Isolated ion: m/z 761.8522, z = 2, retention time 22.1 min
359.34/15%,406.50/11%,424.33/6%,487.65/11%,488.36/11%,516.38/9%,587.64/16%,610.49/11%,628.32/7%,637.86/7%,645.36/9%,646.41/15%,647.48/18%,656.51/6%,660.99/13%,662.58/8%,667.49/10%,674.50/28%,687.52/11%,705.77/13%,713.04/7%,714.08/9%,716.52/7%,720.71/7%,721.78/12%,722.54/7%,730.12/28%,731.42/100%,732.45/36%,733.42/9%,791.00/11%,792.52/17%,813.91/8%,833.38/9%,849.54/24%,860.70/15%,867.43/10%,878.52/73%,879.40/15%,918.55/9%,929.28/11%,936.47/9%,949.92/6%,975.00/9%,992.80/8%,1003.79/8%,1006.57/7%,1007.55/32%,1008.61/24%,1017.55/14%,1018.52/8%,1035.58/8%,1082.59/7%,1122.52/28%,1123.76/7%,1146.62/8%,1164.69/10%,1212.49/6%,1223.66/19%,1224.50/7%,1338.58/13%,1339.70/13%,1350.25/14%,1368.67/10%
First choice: LADTDEFGSVEGM[Oxidation]K[Label:13C(6)15N(2)]
P(correct): 0.99
Mods: oxidation on M13 and a heavy SILAC label on K14
Calculated mass: 1521.6748 Da
Error: +9.8 ppm
Explained intensity: 62%
Backbone bonds with an ion: 11 of 13
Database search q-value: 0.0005
Organism: Mus musculus
Precursor neutral mass: 1521.690 Da
Order not fixed by the main ion series: L1-A2, G12-M13
Peaks accounted for:
359.34/15% = y3,406.50/11% = n/a,424.33/6% = n/a,487.65/11% = n/a,488.36/11% = y4,516.38/9% = b5,587.64/16% = y5,610.49/11% = n/a,628.32/7% = b6-NH3,637.86/7% = n/a,645.36/9% = b6,646.41/15% = n/a,647.48/18% = n/a,656.51/6% = y6-H2O,660.99/13% = n/a,662.58/8% = n/a,667.49/10% = n/a,674.50/28% = y6,687.52/11% = n/a,705.77/13% = n/a,713.04/7% = n/a,714.08/9% = n/a,716.52/7% = n/a,720.71/7% = n/a,721.78/12% = n/a,722.54/7% = n/a,730.12/28% = n/a,731.42/100% = y7,732.45/36% = y7 13C,733.42/9% = n/a,791.00/11% = n/a,792.52/17% = b7,813.91/8% = n/a,833.38/9% = n/a,849.54/24% = b8,860.70/15% = n/a,867.43/10% = n/a,878.52/73% = y8,879.40/15% = y8 13C,918.55/9% = b9-H2O,929.28/11% = n/a,936.47/9% = b9,949.92/6% = n/a,975.00/9% = n/a,992.80/8% = n/a,1003.79/8% = n/a,1006.57/7% = n/a,1007.55/32% = y9,1008.61/24% = y9 13C,1017.55/14% = b10-H2O,1018.52/8% = b10-H2O 13C,1035.58/8% = b10,1082.59/7% = n/a,1122.52/28% = y10,1123.76/7% = n/a,1146.62/8% = b11-H2O,1164.69/10% = b11,1212.49/6% = n/a,1223.66/19% = y11,1224.50/7% = y11 13C,1338.58/13% = y12,1339.70/13% = y12 13C,1350.25/14% = n/a,1368.67/10% = b13

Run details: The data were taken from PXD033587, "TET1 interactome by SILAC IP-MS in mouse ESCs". Organism of origin: Mus musculus. Recorded for this sample: material: embryonic stem cells; silac mix: empty vector IP (light) vs Tet1 FLAG IP (heavy). The digesting enzyme was trypsin. The instrument in this experiment was LTQ Orbitrap Velos; ions were fragmented by CID. Low-resolution MS/MS; allow 0.5 m/z on fragment masses.